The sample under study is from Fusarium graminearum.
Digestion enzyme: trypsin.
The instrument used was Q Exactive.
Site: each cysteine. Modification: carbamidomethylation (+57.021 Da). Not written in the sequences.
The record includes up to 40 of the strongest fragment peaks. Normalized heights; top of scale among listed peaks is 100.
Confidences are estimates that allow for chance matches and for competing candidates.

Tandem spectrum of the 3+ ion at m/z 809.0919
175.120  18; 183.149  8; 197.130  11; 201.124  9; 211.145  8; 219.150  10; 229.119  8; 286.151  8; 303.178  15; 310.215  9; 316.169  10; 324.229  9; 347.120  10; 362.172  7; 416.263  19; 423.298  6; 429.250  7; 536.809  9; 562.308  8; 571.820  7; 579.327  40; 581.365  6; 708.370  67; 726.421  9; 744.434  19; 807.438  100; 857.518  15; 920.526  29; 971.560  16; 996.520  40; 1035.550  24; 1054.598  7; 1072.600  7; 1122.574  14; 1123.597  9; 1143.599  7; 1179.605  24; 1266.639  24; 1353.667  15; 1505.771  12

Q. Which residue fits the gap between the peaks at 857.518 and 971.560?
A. The spacing comes out at 114.042. That corresponds to asparagine (N), residue mass 114.043.

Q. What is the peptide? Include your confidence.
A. VPILGTYLNTSSGSDIVEYLQR, near certain, 99%

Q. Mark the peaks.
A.
- 175.120: y1
- 183.149: int. PI-28
- 197.130: b2
- 201.124: int. DI-28
- 211.145: int. PI
- 229.119: int. DI
- 286.151: y2-17
- 303.178: y2
- 310.215: b3
- 324.229: int. PIL
- 347.120: int. SGSD
- 416.263: y3
- 423.298: b4
- 579.327: y4
- 581.365: b6
- 708.370: y5
- 726.421: b7-18
- 744.434: b7
- 807.438: y6
- 857.518: b8
- 920.526: y7
- 971.560: b9
- 1035.550: y8
- 1054.598: b10-18
- 1072.600: b10
- 1122.574: y9
- 1179.605: y10
- 1266.639: y11
- 1353.667: y12

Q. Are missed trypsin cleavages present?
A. None present.